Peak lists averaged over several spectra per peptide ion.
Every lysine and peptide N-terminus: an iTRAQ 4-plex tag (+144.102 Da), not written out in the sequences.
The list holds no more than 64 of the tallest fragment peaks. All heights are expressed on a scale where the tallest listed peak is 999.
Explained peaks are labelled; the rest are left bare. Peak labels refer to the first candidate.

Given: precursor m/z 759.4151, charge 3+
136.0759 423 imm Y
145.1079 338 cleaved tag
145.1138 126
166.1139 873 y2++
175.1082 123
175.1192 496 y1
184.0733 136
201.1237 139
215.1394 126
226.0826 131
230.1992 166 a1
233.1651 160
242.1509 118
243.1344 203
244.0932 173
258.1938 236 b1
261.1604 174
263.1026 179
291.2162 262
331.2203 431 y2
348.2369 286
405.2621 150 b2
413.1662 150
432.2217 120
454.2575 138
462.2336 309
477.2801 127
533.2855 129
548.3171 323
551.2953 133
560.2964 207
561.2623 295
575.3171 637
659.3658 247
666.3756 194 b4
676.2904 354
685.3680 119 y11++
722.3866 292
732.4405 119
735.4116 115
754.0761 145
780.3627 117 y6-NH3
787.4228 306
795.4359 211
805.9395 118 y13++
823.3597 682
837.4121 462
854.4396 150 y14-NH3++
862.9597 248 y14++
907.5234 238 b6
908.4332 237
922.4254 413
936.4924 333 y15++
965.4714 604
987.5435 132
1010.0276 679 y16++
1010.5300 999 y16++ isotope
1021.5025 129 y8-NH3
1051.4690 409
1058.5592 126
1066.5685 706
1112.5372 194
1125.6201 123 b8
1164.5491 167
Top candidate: LFFNQIFALLQYSTDRR - almost certain, 99%
Theoretical neutral mass: 2275.2235 Da
Matched intensity: 38%
Cleavages seen: 8 of 16

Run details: Species: Plasmodium falciparum. Method used for fragmentation: HCD.